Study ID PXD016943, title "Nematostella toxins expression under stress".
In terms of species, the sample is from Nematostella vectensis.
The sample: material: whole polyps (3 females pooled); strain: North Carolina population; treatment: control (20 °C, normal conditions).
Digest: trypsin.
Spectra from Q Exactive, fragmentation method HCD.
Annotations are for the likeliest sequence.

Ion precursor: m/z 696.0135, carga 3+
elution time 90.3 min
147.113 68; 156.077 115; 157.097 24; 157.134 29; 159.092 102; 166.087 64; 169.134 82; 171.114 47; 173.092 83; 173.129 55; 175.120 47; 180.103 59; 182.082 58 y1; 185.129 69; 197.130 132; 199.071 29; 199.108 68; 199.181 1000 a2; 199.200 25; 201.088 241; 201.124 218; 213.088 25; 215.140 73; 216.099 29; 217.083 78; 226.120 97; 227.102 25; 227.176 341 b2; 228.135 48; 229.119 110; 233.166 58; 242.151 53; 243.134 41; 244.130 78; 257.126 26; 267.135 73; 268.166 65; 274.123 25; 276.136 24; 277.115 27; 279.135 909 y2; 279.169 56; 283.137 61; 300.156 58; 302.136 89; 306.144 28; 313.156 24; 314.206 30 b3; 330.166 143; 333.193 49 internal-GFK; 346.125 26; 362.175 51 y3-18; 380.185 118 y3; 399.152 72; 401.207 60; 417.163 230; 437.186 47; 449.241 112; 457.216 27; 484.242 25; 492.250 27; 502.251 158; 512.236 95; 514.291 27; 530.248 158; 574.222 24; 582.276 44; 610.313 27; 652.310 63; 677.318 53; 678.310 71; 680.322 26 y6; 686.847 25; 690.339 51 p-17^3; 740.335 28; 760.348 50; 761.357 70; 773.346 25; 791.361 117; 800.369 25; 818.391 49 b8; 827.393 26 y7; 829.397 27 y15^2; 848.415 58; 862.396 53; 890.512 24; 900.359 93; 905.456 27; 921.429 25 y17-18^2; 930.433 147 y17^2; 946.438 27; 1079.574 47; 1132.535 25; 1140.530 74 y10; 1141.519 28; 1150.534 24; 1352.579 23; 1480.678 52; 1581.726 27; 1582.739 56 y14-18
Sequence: LLSDGQGFKPESFGDKTPY
Confidence in the match: firm
Molecular formula: C95H140N22O31
Monoisotopic mass: 2085.0055 Da
Precursor error: +6.3 ppm
Intensity explained: 37%
Backbone bonds with an ion: 10 of 18
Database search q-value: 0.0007
Source protein: Calnexin (NEMVEDRAFT_v1g80092, A7RFV3)
Location: 85-103
Measured neutral mass: 2085.019 Da
Cleavage: one end was not made by the enzyme
Order not fixed by the main ion series: G5-F8, P10-S12, G14-K16